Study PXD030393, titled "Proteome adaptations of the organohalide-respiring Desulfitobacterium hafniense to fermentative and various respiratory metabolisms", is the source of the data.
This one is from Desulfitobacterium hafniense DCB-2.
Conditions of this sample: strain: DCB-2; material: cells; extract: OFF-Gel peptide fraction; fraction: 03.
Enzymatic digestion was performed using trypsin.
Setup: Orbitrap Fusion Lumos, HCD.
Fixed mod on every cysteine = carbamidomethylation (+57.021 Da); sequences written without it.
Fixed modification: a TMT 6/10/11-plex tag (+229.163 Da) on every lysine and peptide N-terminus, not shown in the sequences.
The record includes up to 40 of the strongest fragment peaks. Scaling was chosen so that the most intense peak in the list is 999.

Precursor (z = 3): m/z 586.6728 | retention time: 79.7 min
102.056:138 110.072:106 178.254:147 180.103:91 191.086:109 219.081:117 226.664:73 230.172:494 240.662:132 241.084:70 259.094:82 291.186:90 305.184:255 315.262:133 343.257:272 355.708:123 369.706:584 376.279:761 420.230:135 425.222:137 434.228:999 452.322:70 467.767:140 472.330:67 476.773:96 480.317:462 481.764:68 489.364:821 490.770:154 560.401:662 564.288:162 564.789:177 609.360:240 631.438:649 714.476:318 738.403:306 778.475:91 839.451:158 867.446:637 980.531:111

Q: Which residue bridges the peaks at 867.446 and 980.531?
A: The spacing comes out at 113.085. That corresponds to leucine or isoleucine (L/I), residue mass 113.084.

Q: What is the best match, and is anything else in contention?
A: IHEEEIM(+15.99)AALK, 99%

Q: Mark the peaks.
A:
102.056  E immonium
110.072  H immonium
191.086  int. M(+15.99)A-28
219.081  int. M(+15.99)A
230.172  whole tag
240.662  b2^2
241.084  int. EE-18
259.094  int. EE
305.184  b3^2
315.262  a1
343.257  b1
369.706  b4^2
376.279  y1
425.222  b5-18^2
434.228  b5^2
452.322  a2
480.317  b2
481.764  b6-18^2
489.364  y2
490.770  b6^2
560.401  y3
564.288  b7^2
564.789  b7^2 13C
609.360  b3
631.438  y4
714.476  y5-64
738.403  b4
778.475  y5
839.451  a5
867.446  b5
980.531  b6

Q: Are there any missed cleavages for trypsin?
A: Zero.

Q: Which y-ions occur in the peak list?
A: y1, y2, y3, y4 and y5.

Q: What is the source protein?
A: Aldehyde dehydrogenase (Dhaf_2181, B8FSK4), residues 39 to 49.